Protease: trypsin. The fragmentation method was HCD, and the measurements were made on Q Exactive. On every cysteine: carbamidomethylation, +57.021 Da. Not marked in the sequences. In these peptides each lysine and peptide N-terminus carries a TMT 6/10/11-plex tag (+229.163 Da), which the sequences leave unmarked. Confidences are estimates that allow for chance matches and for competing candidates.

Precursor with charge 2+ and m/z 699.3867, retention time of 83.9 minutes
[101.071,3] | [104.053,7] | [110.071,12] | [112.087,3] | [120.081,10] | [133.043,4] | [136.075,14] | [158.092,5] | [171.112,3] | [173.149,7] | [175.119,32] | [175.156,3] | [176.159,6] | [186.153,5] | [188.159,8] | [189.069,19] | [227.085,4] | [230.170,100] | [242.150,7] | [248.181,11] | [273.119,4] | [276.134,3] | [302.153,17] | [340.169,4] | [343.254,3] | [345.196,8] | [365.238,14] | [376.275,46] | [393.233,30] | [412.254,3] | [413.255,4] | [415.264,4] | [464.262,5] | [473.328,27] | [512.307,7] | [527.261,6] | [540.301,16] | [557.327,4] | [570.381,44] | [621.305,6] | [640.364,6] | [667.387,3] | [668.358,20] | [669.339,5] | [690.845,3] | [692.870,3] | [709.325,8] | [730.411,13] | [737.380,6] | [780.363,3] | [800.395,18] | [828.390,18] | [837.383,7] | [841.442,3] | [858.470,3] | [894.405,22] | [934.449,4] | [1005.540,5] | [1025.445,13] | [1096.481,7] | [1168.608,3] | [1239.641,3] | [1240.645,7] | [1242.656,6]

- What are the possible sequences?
  YFQCPPK (confident, 99%)

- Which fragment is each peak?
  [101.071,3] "Imm-Q" | [104.053,7] "?" | [110.071,12] "?" | [112.087,3] "?" | [120.081,10] "Imm-F" | [133.043,4] "Imm-C(cam)" | [136.075,14] "Imm-Y" | [158.092,5] "?" | [171.112,3] "?" | [173.149,7] "?" | [175.119,32] "?" | [175.156,3] "?" | [176.159,6] "?" | [186.153,5] "?" | [188.159,8] "?" | [189.069,19] "?" | [227.085,4] "?" | [230.170,100] "cleaved tag" | [242.150,7] "?" | [248.181,11] "?" | [273.119,4] "?" | [276.134,3] "?" | [302.153,17] "?" | [340.169,4] "?" | [343.254,3] "?" | [345.196,8] "?" | [365.238,14] "a1" | [376.275,46] "y1" | [393.233,30] "b1" | [412.254,3] "?" | [413.255,4] "?" | [415.264,4] "?" | [464.262,5] "?" | [473.328,27] "y2" | [512.307,7] "a2" | [527.261,6] "?" | [540.301,16] "b2" | [557.327,4] "?" | [570.381,44] "y3" | [621.305,6] "?" | [640.364,6] "a3" | [667.387,3] "?" | [668.358,20] "b3" | [669.339,5] "?" | [690.845,3] "?" | [692.870,3] "?" | [709.325,8] "?" | [730.411,13] "y4" | [737.380,6] "?" | [780.363,3] "?" | [800.395,18] "a4" | [828.390,18] "b4" | [837.383,7] "?" | [841.442,3] "y5-NH3" | [858.470,3] "y5" | [894.405,22] "?" | [934.449,4] "?" | [1005.540,5] "y6" | [1025.445,13] "?" | [1096.481,7] "?" | [1168.608,3] "?" | [1239.641,3] "?" | [1240.645,7] "?" | [1242.656,6] "?"

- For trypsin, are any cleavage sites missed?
  No, none.

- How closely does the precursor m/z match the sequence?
  The deviation from the calculated m/z of 699.3862 is +0.7 ppm.

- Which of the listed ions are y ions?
  y1, y2, y3, y4, y5 and y6.